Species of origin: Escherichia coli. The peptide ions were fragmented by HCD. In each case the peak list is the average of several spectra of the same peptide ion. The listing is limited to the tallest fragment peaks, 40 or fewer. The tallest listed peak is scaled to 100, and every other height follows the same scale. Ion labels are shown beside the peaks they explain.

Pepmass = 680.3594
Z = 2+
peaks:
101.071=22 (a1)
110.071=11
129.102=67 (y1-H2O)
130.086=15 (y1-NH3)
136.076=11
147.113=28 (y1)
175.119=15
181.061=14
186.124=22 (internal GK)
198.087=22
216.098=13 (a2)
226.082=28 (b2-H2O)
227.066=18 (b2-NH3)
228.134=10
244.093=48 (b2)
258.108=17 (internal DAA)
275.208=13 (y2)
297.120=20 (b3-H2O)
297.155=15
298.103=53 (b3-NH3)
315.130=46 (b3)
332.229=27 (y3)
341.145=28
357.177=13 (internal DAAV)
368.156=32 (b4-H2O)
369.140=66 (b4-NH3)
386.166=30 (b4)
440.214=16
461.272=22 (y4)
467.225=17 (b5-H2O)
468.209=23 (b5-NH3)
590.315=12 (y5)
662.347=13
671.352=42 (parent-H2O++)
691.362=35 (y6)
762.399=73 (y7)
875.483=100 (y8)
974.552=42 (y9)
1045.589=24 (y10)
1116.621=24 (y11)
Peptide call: QDAAVLATEEGKK
Confidence: very high
Other contenders: none in contention
Theoretical neutral mass: 1358.7042 Da | Explained intensity: 87% | Backbone bonds with an ion: 11 of 12 | Protein match: Flagellar protein FliL (fliL, P0ABX8) | Residues: 108-120 | Protein's organism: Escherichia coli | Order not shown by the fragments: Q1-D2